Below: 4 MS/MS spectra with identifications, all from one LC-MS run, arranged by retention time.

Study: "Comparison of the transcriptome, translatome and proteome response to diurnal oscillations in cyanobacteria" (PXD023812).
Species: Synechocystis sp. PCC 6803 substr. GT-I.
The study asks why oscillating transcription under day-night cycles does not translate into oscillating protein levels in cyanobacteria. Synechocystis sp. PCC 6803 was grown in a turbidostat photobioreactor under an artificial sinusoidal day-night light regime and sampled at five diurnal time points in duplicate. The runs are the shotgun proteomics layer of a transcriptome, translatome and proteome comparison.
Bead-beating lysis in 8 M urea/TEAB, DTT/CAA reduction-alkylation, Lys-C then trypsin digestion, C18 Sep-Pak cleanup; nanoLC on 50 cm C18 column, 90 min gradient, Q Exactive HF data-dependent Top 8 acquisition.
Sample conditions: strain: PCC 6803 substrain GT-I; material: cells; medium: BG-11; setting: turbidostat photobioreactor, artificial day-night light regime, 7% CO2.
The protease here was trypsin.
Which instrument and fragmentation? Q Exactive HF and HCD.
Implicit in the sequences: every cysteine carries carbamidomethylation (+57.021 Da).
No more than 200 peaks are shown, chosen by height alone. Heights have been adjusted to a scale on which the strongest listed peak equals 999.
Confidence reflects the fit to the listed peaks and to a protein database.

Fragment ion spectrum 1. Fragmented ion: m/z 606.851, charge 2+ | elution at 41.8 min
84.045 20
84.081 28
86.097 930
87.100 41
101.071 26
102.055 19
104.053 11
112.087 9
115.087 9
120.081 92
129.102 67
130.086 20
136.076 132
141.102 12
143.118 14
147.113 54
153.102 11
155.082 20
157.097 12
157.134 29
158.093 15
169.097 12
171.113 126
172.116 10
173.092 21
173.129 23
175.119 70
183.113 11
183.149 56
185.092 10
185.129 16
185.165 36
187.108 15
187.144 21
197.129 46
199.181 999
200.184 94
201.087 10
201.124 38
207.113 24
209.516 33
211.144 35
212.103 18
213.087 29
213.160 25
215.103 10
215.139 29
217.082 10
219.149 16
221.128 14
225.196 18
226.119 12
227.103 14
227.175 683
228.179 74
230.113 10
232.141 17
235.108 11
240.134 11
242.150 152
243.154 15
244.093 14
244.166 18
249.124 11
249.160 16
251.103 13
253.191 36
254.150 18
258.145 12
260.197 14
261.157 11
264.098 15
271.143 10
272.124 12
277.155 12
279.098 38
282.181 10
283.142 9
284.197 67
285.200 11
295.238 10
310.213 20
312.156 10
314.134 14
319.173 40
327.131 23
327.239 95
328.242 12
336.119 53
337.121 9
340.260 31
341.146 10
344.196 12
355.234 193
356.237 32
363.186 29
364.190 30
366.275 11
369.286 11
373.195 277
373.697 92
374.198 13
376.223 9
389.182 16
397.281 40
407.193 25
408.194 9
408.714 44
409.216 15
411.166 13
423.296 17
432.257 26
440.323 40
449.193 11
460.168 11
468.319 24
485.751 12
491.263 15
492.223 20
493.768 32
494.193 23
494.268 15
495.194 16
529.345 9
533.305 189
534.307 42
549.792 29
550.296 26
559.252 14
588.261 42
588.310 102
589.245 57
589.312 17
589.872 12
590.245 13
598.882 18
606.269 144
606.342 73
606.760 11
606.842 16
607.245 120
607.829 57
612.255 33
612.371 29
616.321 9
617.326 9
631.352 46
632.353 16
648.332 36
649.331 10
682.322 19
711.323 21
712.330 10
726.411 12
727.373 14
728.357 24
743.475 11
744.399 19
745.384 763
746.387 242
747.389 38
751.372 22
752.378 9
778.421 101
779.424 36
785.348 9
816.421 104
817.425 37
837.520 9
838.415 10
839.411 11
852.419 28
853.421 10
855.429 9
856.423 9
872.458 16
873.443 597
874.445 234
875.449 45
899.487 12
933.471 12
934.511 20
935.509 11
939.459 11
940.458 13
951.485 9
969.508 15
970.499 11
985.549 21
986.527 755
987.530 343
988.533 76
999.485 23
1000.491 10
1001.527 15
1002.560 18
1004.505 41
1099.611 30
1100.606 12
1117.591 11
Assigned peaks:
- 175.119: y1 +R
- 745.384: y6
- 373.195: y6^2
- 873.443: y7 +Q
- 986.527: y8 +I
- 493.768: y8^2
- 1099.611: y9 +L
- 227.175: b2 +LL
- 340.260: b3 +I
- 468.319: b4 +Q
- 158.093: y1-17
- 727.373: y6-18
- 728.357: y6-17
- 364.190: y6-18^2
- 855.429: y7-18
- 969.508: y8-17
- 199.181: a2
- 440.323: a4
- 242.150: int. IQ
- 244.093: int. DQ
- 355.234: int. LIQ
- 84.045: imm E-18
- 86.097: imm L/I
- 101.071: imm Q
- 102.055: imm E
- 112.087: imm R-17
- 87.100: imm L/I isotope
- 200.184: a2 isotope
- 228.179: b2 isotope
- 243.154: int. IQ isotope
- 356.237: int. LIQ isotope
- 373.697: y6^2 isotope
- 374.198: y6^2 2nd isotope
- 494.268: y8^2 isotope
- 746.387: y6 isotope
- 747.389: y6 2nd isotope
- 874.445: y7 isotope
- 875.449: y7 2nd isotope
- 987.530: y8 isotope
- 988.533: y8 2nd isotope
- 1100.606: y9 isotope
Rank 1: LLIQEDQVVR (0.99)
Monoisotopic mass: 1211.6874 Da

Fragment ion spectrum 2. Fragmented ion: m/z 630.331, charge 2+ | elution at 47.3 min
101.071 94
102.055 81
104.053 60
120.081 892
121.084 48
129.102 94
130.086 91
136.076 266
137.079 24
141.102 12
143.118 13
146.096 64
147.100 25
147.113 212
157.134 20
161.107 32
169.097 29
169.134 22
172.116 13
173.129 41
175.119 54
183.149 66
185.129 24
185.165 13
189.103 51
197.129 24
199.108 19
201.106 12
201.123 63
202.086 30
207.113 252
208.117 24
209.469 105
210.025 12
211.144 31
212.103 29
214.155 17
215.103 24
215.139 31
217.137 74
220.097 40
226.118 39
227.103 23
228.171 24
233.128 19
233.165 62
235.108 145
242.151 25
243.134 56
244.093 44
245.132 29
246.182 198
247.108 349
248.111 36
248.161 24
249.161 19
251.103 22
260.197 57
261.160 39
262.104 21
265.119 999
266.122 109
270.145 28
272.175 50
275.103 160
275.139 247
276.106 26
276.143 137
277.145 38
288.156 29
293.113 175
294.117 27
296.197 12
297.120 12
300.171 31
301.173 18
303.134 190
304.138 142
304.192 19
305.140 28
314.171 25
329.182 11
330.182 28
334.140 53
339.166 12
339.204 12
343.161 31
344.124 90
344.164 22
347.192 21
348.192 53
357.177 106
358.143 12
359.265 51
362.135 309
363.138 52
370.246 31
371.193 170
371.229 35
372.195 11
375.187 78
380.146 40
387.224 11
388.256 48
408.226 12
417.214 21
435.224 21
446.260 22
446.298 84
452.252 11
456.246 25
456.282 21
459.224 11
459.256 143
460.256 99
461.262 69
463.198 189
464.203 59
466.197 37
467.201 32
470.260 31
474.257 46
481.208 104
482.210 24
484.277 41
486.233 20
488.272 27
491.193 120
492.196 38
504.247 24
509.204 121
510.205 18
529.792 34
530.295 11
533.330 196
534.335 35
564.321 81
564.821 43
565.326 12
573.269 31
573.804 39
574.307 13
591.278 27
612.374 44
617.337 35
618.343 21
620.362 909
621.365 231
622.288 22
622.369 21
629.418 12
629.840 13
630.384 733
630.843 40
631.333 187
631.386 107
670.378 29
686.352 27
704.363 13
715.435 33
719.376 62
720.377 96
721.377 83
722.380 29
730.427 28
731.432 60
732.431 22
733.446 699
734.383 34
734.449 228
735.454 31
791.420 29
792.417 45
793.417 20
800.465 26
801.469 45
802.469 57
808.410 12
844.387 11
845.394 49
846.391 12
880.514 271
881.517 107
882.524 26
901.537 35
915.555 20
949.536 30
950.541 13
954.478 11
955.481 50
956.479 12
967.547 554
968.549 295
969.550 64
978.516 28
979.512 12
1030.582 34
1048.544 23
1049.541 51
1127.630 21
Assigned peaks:
- 147.113: y1 +K
- 246.182: y2 +V
- 359.265: y3 +I
- 446.298: y4 +S
- 533.330: y5 +S
- 620.362: y6 +S
- 733.446: y7 +L
- 880.514: y8 +F
- 967.547: y9 +S
- 484.277: y9^2
- 293.113: b2 +EY
- 380.146: b3 +S
- 129.102: y1-18
- 130.086: y1-17
- 228.171: y2-18
- 715.435: y7-18
- 949.536: y9-18
- 275.103: b2-18
- 362.135: b3-18
- 509.204: b4-18
- 622.288: b5-18
- 102.055: a1
- 265.119: a2
- 173.129: int. LS-28
- 201.123: int. LS
- 207.113: int. SF-28
- 233.165: int. FL-28
- 235.108: int. SF
- 244.093: int. SSS-18
- 251.103: int. YS
- 261.160: int. FL
- 262.104: int. SSS
- 270.145: int. LSS-18
- 288.156: int. LSS
- 330.182: int. SFL-18
- 348.192: int. SFL
- 375.187: int. LSSS
- 387.224: int. SSIV
- 435.224: int. SFLS
- 120.081: imm F
- 136.076: imm Y
- 121.084: imm F isotope
- 137.079: imm Y isotope
- 208.117: int. SF-28 isotope
- 266.122: a2 isotope
- 276.106: b2-18 isotope
- 294.117: b2 isotope
- 363.138: b3-18 isotope
- 510.205: b4-18 isotope
- 534.335: y5 isotope
- 621.365: y6 isotope
- 622.369: y6 2nd isotope
- 734.449: y7 isotope
- 735.454: y7 2nd isotope
- 881.517: y8 isotope
- 882.524: y8 2nd isotope
- 950.541: y9-18 isotope
- 968.549: y9 isotope
- 969.550: y9 2nd isotope
Rank 1: EYSFLSSSIVK (0.99)
Monoisotopic mass: 1258.6445 Da

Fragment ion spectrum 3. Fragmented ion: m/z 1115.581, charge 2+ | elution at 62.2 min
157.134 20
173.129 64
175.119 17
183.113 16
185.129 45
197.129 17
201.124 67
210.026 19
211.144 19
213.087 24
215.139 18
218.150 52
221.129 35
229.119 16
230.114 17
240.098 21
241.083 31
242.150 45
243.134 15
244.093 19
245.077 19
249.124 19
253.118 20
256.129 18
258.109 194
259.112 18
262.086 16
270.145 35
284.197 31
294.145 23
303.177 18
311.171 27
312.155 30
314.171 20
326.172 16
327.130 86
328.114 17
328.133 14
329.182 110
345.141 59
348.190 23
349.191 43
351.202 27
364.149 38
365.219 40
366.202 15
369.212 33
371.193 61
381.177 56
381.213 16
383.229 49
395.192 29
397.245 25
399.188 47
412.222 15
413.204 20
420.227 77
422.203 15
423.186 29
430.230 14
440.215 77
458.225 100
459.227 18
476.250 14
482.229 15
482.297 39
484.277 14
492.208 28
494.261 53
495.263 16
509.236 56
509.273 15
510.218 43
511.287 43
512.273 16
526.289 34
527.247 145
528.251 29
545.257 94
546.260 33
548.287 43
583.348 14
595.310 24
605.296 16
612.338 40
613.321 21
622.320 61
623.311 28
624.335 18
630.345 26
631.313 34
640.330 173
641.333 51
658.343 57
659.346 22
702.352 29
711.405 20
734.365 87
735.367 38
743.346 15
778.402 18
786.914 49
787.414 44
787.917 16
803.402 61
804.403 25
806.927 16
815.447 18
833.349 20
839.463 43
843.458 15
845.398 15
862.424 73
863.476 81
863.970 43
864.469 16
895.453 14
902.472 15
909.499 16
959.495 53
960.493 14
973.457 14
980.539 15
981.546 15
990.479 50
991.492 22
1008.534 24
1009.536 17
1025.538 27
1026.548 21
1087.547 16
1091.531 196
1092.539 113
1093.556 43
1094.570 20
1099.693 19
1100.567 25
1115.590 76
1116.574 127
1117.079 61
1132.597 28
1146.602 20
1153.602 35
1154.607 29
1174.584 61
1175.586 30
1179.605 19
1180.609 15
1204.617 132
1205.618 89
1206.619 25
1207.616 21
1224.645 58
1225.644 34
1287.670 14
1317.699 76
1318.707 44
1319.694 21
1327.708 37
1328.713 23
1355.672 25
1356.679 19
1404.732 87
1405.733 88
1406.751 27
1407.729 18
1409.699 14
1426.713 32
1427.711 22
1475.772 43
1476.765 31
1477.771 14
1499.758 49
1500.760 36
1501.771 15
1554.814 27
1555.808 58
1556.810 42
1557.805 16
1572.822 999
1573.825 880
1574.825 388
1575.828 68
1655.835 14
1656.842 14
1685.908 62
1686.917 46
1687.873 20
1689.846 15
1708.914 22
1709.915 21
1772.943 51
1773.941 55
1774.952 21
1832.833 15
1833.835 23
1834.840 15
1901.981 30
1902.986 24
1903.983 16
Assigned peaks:
- 218.150: y2 +AK
- 349.191: y3 +M
- 420.227: y4 +A
- 548.287: y5 +Q
- 734.365: y6 +W
- 862.424: y7 +Q
- 990.479: y8 +Q
- 1091.531: y9 +T
- 1204.617: y10 +I
- 1317.699: y11 +L
- 1404.732: y12 +S
- 1475.772: y13 +A
- 1572.822: y14 +P
- 786.914: y14^2
- 1685.908: y15 +L
- 843.458: y15^2
- 1772.943: y16 +S
- 1901.981: y17 +E
- 201.124: b2 +SL
- 329.182: b3 +Q
- 458.225: b4 +E
- 545.257: b5 +S
- 658.343: b6 +L
- 845.398: y7-17
- 973.457: y8-17
- 1554.814: y14-18
- 1555.808: y14-17
- 778.402: y14-17^2
- 183.113: b2-18
- 311.171: b3-18
- 312.155: b3-17
- 440.215: b4-18
- 527.247: b5-18
- 640.330: b6-18
- 895.453: b9-18
- 1008.534: b10-18
- 173.129: a2
- 430.230: a4
- 630.345: a6
- 197.129: int. IT-18
- 211.144: int. LP
- 215.139: int. IT
- 230.114: int. TQ
- 240.098: int. QE-18
- 242.150: int. LQ
- 256.129: int. PAS
- 258.109: int. QE
- 327.130: int. QES-18
- 345.141: int. QES
- 369.212: int. SLPA
- 371.193: int. LQE
- 482.297: int. PASLI
- 583.348: int. PASLIT
- 259.112: int. QE isotope
- 328.133: int. QES-18 isotope
- 459.227: b4 isotope
- 528.251: b5-18 isotope
- 546.260: b5 isotope
- 641.333: b6-18 isotope
- 659.346: b6 isotope
- 735.367: y6 isotope
- 787.414: y14^2 isotope
- 787.917: y14^2 2nd isotope
- 1009.536: b10-18 isotope
- 1092.539: y9 isotope
- 1205.618: y10 isotope
- 1206.619: y10 2nd isotope
- 1207.616: y10 3rd isotope
- 1318.707: y11 isotope
- 1405.733: y12 isotope
- 1476.765: y13 isotope
- 1477.771: y13 2nd isotope
- 1556.810: y14-17 isotope
- 1557.805: y14-17 2nd isotope
- 1573.825: y14 isotope
- 1574.825: y14 2nd isotope
- 1575.828: y14 3rd isotope
- 1686.917: y15 isotope
- 1773.941: y16 isotope
- 1774.952: y16 2nd isotope
- 1902.986: y17 isotope
- 1903.983: y17 2nd isotope
Rank 1: SLQESLPASLITQQWQAMAK (0.99)
Monoisotopic mass: 2229.1464 Da

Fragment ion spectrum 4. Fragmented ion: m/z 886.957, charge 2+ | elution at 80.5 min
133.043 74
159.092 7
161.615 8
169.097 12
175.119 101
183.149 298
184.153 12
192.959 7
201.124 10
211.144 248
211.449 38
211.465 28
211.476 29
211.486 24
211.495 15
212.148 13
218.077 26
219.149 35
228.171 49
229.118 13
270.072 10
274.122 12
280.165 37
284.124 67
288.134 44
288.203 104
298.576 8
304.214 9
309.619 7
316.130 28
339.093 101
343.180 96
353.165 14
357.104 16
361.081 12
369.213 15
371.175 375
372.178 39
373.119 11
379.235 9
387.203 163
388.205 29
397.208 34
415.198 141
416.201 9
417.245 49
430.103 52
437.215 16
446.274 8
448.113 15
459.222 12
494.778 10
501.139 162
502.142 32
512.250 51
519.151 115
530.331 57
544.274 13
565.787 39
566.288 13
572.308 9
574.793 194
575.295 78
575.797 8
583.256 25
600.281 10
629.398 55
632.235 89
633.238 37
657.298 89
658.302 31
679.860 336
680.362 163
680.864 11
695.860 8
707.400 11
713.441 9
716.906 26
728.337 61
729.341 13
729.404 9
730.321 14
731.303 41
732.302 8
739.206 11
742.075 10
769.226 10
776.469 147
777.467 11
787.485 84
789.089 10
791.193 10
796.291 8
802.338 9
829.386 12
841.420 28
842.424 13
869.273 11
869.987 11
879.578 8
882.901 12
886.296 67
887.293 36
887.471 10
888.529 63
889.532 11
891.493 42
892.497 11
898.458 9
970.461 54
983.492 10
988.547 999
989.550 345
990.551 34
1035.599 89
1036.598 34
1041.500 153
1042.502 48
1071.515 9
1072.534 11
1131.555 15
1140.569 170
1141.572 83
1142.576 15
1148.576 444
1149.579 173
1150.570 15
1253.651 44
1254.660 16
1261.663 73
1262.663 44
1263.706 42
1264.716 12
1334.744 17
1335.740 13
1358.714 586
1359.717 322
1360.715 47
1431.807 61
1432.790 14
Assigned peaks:
- 175.119: y1 +R
- 288.203: y2 +L
- 417.245: y3 +E
- 530.331: y4 +I
- 629.398: y5 +V
- 776.469: y6 +F
- 891.493: y7 +D
- 988.547: y8 +P
- 494.778: y8^2
- 1148.576: y9 +C
- 574.793: y9^2
- 1261.663: y10 +L
- 1358.714: y11 +P
- 679.860: y11^2
- 316.130: b3 +[-17.0265]-QGF
- 415.198: b4 +V
- 512.250: b5 +P
- 1131.555: y9-17
- 565.787: y9-18^2
- 288.134: a3
- 387.203: a4
- 183.149: int. PL-28
- 211.144: int. PL
- 274.122: int. LC
- 371.175: int. PLC
- 373.119: int. CPD
- 459.222: int. PDFV
- 572.308: int. PDFVI
- 583.256: int. PLCPD
- 730.321: int. PLCPDF
- 133.043: imm C(cam)
- 184.153: int. PL-28 isotope
- 372.178: int. PLC isotope
- 388.205: a4 isotope
- 416.201: b4 isotope
- 566.288: y9-18^2 isotope
- 575.295: y9^2 isotope
- 575.797: y9^2 2nd isotope
- 680.362: y11^2 isotope
- 680.864: y11^2 2nd isotope
- 777.467: y6 isotope
- 892.497: y7 isotope
- 989.550: y8 isotope
- 990.551: y8 2nd isotope
- 1149.579: y9 isotope
- 1262.663: y10 isotope
- 1359.717: y11 isotope
- 1360.715: y11 2nd isotope
Rank 1: [-17.0265]-QGFVPLCPDFVIELR (0.99)
Monoisotopic mass: 1771.8967 Da